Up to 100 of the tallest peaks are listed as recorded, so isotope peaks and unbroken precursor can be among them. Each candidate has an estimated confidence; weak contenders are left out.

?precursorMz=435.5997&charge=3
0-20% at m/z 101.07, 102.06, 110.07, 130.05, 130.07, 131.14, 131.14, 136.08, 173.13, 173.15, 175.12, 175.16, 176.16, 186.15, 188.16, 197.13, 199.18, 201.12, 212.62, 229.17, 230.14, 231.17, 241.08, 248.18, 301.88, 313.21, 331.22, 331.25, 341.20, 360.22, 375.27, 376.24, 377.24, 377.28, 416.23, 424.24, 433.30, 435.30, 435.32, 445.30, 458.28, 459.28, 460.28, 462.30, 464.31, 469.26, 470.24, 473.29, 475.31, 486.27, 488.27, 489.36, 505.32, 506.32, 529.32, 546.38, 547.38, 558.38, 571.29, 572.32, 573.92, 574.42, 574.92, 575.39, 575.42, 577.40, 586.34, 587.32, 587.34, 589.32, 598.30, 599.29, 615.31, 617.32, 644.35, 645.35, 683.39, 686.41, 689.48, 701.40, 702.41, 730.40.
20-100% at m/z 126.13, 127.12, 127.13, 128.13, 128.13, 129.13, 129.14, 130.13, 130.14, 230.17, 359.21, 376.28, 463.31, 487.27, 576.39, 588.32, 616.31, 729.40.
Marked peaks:
  376.28 y1 +K(tmt)
  463.31 y2 +S
  576.39 y3 +L
  689.48 y4 +L
  359.21 b1 +(tmt)-E
  487.27 b2 +Q
  616.31 b3 +E
  729.40 b4 +L
  445.30 y2-H2O
  558.38 y3-H2O
  469.26 b2-H2O
  470.24 b2-NH3
  598.30 b3-H2O
  599.29 b3-NH3
  331.22 a1
  459.28 a2
  588.32 a3
  701.40 a4
  173.13 internal LS-CO
  201.12 internal LS
  101.07 Imm-Q
  102.06 Imm-E
  230.17 intact tag
  126.13 reporter ion
  127.12 reporter ion
  127.13 reporter ion
  128.13 reporter ion
  128.13 reporter ion
  129.13 reporter ion
  129.14 reporter ion
  130.13 reporter ion
  130.14 reporter ion
  131.14 reporter ion
  131.14 reporter ion
  231.17 intact tag 13C
  360.22 b1 13C
  377.28 y1 13C
  460.28 a2 13C
  464.31 y2 13C
  488.27 b2 13C
  577.40 y3 13C
  589.32 a3 13C
  617.32 b3 13C
  702.41 a4 13C
  730.40 b4 13C
Peptide matches:
  (tmt)-EQELLSK(tmt): high, 99%
Modified residues: a TMT 6/10/11-plex tag on the N-terminus and a TMT 6/10/11-plex tag on K7; Monoisotopic mass: 1303.7753 Da; Explained intensity: 86%; Bonds covered: 6 of 6; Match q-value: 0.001; Protein match: Titin (Ttn, A2ASS6); Position in protein: 4038-4044; Species: Mus musculus; Neutral mass: 1303.777 Da; Residues whose order the peaks leave open: none

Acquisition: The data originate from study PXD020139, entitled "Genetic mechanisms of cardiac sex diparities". The origin of the sample is Mus musculus. Experimental condition: material: heart; mixed conditions: sexes and strains or genotypes in one TMT set; fraction: 3. Digestion of the proteins employed trypsin. Precursors were fragmented using HCD; instrument: Q Exactive HF.